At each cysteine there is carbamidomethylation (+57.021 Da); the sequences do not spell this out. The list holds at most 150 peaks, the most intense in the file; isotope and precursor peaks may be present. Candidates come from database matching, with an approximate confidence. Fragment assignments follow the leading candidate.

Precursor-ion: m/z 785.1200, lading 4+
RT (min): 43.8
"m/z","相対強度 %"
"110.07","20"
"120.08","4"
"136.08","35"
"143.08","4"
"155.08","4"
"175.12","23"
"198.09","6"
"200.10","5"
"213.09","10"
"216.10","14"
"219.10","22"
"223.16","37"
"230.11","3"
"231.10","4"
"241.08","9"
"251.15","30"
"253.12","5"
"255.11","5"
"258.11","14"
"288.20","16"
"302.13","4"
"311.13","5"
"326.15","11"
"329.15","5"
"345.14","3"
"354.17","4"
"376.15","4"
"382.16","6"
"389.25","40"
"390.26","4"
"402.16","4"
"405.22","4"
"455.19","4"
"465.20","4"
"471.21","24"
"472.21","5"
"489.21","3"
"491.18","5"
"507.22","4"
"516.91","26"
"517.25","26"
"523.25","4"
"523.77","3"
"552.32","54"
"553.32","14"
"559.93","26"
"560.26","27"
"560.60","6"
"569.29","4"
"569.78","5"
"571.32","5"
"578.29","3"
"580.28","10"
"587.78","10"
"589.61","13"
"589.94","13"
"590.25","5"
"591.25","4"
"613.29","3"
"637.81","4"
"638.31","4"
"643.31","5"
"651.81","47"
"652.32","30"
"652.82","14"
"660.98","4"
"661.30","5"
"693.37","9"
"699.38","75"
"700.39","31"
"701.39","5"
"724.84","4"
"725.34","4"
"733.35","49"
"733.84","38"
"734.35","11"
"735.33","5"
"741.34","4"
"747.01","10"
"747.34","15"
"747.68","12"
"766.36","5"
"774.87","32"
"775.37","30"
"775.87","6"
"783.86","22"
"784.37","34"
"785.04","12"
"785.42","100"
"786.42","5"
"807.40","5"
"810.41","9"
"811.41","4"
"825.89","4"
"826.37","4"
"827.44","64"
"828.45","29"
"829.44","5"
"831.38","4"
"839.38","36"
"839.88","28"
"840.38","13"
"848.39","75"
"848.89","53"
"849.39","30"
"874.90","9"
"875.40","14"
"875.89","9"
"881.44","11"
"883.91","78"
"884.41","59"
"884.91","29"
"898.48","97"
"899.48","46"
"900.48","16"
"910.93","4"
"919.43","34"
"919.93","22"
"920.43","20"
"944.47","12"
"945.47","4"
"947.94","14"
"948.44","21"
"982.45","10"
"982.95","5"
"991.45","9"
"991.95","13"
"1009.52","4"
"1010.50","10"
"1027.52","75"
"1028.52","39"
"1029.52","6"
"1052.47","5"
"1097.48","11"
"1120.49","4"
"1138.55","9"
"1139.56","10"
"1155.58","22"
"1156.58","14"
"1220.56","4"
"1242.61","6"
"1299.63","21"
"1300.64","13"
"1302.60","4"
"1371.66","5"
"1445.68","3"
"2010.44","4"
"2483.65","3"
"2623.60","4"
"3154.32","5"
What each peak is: 175.12 y1 +R, 288.20 y2 +L, 389.25 y3 +T, 552.32 y4 +Y, 699.38 y5 +F, 827.44 y6 +Q, 898.48 y7 +A, 1027.52 y8 +E, 1155.58 y9 +Q, 578.29 y9++, 1242.61 y10 +S, 1299.63 y11 +G, 1371.66 y24++, 251.15 b2 +HI, 580.28 b6, 693.37 b7 +L, 944.47 b9 +NH, 587.78 b11++ +TE, 651.81 b12++ +Q, 733.35 b13++ +Y, 848.39 b15++ +TE, 883.91 b16++ +A, 589.61 b16+++, 919.43 b17++ +A, 613.29 b17+++, 947.94 b18++ +G, 991.45 b19++ +S, 747.01 b21+++ +QE, 810.41 y6-NH3, 405.22 y6-H2O++, 881.44 y7-NH3, 1009.52 y8-H2O, 1010.50 y8-NH3, 1138.55 y9-NH3, 569.29 y9-H2O++, 569.78 y9-NH3++, 724.84 b13-NH3++, 774.87 b14-H2O++, 839.38 b15-H2O++, 874.90 b16-H2O++, 875.40 b16-NH3++, 982.45 b19-H2O++, 223.16 a2, 143.08 int(AA), 198.09 int(SQ-H2O), 200.10 int(AQ), 213.09 int(TE-H2O), 216.10 int(SQ), 230.11 int(EQ-CO), 231.10 int(TE), 258.11 int(EQ), 302.13 int(TEA), 311.13 int(QEA-H2O), 329.15 int(QEA), 345.14 int(SQE), 402.16 int(GSQE), 465.20 int(YTEA), 110.07 H immonium, 120.08 F immonium, 136.08 Y immonium, 390.26 y3 isotope, 553.32 y4 isotope, 589.94 b16+++ isotope, 652.32 b12++ isotope, 652.82 b12++ 2nd isotope, 700.39 y5 isotope, 701.39 y5 2nd isotope, 725.34 b13-NH3++ isotope, 747.34 b21+++ isotope, 747.68 b21+++ 2nd isotope, 775.37 b14-H2O++ isotope, 775.87 b14-H2O++ 2nd isotope, 811.41 y6-NH3 isotope, 828.45 y6 isotope, 829.44 y6 2nd isotope, 839.88 b15-H2O++ isotope, 840.38 b15-H2O++ 2nd isotope, 848.89 b15++ isotope, 849.39 b15++ 2nd isotope, 884.41 b16++ isotope, 884.91 b16++ 2nd isotope, 899.48 y7 isotope, 900.48 y7 2nd isotope, 919.93 b17++ isotope, 920.43 b17++ 2nd isotope, 945.47 b9 isotope, 948.44 b18++ isotope, 982.95 b19-H2O++ isotope, 991.95 b19++ isotope, 1028.52 y8 isotope, 1029.52 y8 2nd isotope, 1139.56 y9-NH3 isotope, 1300.64 y11 isotope
ID: HIGSNALNHTEQYTEAAGSQEAQFYTLR isolated at M+1, 90%
Modified residues: none
Elemental formula: C135H202N40O47
Monoisotopic mass: 3135.4646 Da
Intensity explained: 76%
Source protein: Xaa-Arg dipeptidase (PM20D2, Q8IYS1)
Position in protein: 369-396
Measured neutral mass: 3136.451 Da (M+1 peak)
Order not fixed by the main ion series: H1-I2, G3-S4, N5-A6, N8-H9, T10-E11, T14-E15

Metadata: The sample was sourced from Homo sapiens. Fragmentation type: HCD.